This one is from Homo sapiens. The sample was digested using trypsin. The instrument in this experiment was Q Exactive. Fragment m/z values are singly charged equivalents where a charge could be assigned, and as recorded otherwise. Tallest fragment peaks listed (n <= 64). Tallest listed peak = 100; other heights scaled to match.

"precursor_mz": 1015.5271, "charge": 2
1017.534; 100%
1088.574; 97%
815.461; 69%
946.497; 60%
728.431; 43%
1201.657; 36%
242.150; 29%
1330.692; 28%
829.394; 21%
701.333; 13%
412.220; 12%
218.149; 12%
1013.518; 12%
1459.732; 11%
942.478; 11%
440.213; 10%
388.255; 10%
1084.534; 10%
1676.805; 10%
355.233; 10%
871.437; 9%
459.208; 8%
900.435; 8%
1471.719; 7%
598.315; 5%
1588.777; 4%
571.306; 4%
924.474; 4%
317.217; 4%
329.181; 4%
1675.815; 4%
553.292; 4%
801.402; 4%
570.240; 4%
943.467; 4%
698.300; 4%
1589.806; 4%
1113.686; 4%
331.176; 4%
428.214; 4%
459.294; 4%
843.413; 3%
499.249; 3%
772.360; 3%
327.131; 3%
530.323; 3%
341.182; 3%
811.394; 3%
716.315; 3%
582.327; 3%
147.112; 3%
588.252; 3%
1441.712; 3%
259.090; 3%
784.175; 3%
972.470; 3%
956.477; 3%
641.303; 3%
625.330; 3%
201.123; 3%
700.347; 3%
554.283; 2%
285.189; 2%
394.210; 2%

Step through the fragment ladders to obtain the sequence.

The neutral mass is 2029.040 Da for the 2+ precursor at m/z 1015.5271.

Take water plus a proton (19.018) as the start and read the y series from the C-terminus:
y1 147.112: +128.094 = K
y2 218.149: +71.037 = A
y3 317.217: +99.068 = V
y4 388.255: +71.038 = A
y5 459.294: +71.039 = A
y6 530.323: +71.029 = A
y8 728.431: +198.108 = a gap, perhaps P + T
y9 815.461: +87.030 = S
y10 946.497: +131.036 = M
y11 1017.534: +71.037 = A
y12 1088.574: +71.040 = A
y13 1201.657: +113.083 = L/I
y14 1330.692: +129.035 = E
y15 1459.732: +129.040 = E
y16 1588.777: +129.045 = E
y17 1675.815: +87.038 = S
MH+ - last y ion: 354.23 = unidentified residues

From the N-terminus, the b series, with one proton (1.007) as its origin:
b? 242.150: +241.143 = a gap, perhaps L/I + Q
b? 355.233: +113.083 = L/I
b? 571.306: +216.073 = a gap, perhaps D + T, or E + S
b? 700.347: +129.041 = E
b? 829.394: +129.047 = E
b? 942.478: +113.084 = L/I
b? 1013.518: +71.040 = A

These singly charged ions give only part of the sequence: [gap 241.143]LSEEELAAMS[gap 198.108]AAAVAK. Each L may be isoleucine.

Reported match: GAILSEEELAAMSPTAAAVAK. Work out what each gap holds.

GAI accounts for the 241.143 gap (calc. 241.143).
PT accounts for the 198.108 gap (calc. 198.100).
Whole peptide: calculated 2029.040 Da, measured 2029.040.

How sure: 0.99
Peak assignments:
1017.53: y11
1088.57: y12
815.46: y9
946.50: y10
728.43: y8
1201.66: y13
242.15: b3
1330.69: y14
829.39: b8
412.22: internal PTAAA
218.15: y2
1013.52: b10
1459.73: y15
942.48: b9
388.26: y4
1084.53: b11
355.23: b4
459.21: internal LSEE
1588.78: y16
571.31: b6
924.47: b9-18
317.22: y3
1675.82: y17
553.29: b6-18
801.40: a8
459.29: y5
530.32: y6
341.18: internal PTAA
811.39: b8-18
147.11: y1
1441.71: y15-18
259.09: internal EE
201.12: y2-17
700.35: b7